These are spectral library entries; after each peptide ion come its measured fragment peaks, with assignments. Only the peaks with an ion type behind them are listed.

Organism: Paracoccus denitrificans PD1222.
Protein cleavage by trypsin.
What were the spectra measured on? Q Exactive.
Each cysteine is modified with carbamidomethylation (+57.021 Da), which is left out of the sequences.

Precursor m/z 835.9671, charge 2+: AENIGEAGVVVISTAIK
129.1027 71 y1-H2O
130.0870 52 y1-NH3
147.1136 89 y1
173.0922 79 a2
200.1400 345 int. NI-CO
201.0873 445 b2
228.1343 96 int. NI
285.1568 64 int. NIG
287.1340 51 a3
297.1181 51 b3-H2O
315.1302 999 b3
400.2192 226 a4
428.2157 78 b4
519.3148 250 y5
632.4036 174 y6
668.2839 75 b7-NH3
731.4670 100 y7
830.5323 292 y8
986.6320 433 y10
1057.6691 281 y11
1186.7025 184 y12
1243.7297 762 y13
Probability correct: 0.99